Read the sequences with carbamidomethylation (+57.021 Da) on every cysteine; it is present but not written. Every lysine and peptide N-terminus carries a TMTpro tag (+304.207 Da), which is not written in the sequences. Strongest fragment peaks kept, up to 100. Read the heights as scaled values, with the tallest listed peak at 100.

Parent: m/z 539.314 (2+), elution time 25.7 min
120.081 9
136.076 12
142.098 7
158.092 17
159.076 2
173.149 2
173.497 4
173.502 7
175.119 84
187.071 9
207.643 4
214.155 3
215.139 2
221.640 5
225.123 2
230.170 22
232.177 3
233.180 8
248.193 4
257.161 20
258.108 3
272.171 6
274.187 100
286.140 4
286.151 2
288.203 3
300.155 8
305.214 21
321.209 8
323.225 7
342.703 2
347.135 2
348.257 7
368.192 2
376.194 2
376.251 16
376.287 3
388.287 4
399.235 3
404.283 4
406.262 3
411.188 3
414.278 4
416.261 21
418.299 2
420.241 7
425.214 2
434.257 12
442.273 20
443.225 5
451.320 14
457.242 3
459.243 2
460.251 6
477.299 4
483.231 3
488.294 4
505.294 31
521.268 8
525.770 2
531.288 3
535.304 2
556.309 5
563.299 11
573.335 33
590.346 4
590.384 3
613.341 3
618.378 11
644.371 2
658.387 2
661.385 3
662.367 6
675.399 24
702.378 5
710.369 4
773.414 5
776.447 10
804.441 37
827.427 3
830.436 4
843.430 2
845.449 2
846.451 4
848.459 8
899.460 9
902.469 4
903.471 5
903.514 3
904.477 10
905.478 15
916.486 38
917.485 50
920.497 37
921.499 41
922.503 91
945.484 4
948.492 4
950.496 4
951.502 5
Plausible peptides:
* AELGEVR	0.98
Chemical formula: C40[13C]7H81N11[15N]2O15
Calculated monoisotopic mass: 1076.6151 Da
Matched intensity: 41%
Bonds covered: 6 of 6
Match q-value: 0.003
Species: Rattus norvegicus
Neutral mass: 1076.613 Da
Assigned peaks: y2 at 274.187, y1 at 175.119, b5 at 804.441, y5 at 573.335, b2 at 505.294, b4 at 675.399, intact tag at 305.214, y2-NH3 at 257.161, y1-NH3 at 158.092, b1 at 376.251, b3 at 618.378, a5 at 776.447, internal-ELG at 300.155, a1 at 348.257, y4 at 460.251, y6 at 702.378, y5-NH3 at 556.309, y4-NH3 at 443.225, a2 at 477.299, internal-GEV at 286.140, a3 at 590.384, b6 at 903.514

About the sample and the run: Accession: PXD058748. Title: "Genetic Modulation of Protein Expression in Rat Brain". Sample: Rattus norvegicus. The sample: material: whole brain. Proteolysis was carried out with trypsin. Acquisition: HCD on Orbitrap Fusion.